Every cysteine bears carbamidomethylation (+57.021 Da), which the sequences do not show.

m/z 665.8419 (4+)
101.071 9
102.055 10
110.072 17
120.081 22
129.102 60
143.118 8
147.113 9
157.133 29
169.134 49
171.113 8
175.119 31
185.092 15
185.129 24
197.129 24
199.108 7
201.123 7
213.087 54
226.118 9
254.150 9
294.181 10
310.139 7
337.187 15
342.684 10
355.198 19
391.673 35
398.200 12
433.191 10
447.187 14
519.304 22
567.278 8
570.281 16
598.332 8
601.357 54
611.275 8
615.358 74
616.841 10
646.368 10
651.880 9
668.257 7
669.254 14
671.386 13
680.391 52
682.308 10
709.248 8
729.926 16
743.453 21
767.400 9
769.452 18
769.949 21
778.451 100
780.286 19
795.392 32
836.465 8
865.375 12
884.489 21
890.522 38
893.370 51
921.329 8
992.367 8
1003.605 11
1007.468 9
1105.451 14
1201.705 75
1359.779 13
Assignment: IACRS(+79.97)PQPDPVGTPTIFKPQSKR (confidence 0.99)
Formula: C113H187N34O36PS; Mass error: +3.0 ppm; Backbone bonds with an ion: 13 of 22; Source protein: Proliferation marker protein Ki-67 (MKI67, P46013); Protein positions: 2219-2241; Organism: Homo sapiens; Residues the ladder does not order: I1-A2, C3-S5, P6-Q7, P8-D9, P14-T15, P19-K22
Explained peaks: imm. Q (101.07), imm. F (120.08), a2 (157.13), internal PV-28 (169.13), internal TP-28 (171.11), y1 (175.12), internal PD-28 (185.09), b2 (185.13), internal PV (197.13), internal TP (199.11), internal PD (213.09), internal PQ (226.12), internal PVG (254.15), internal PDP (310.14), internal PVGT (355.20), b7-98(2+) (398.20), b7(2+) (447.19), y14(3+) (519.30), internal PDPVGT (567.28), b5-98 (570.28), y5-17 (598.33), y10(2+) (601.36), y5 (615.36), y11(2+) (651.88), b5 (668.26), y12-18(2+) (671.39), y12(2+) (680.39), y13(2+) (729.93), y6 (743.45), y14-18(2+) (769.45), y14-18(2+)+i (769.95), y14(2+) (778.45), b7-98 (795.39), a7 (865.38), y16(2+) (884.49), y7 (890.52), b7 (893.37), y8 (1003.61), b9-98 (1007.47), b9 (1105.45), y10 (1201.71), y12 (1359.78)

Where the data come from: Species: Homo sapiens. Note that the instrument was Q Exactive HF.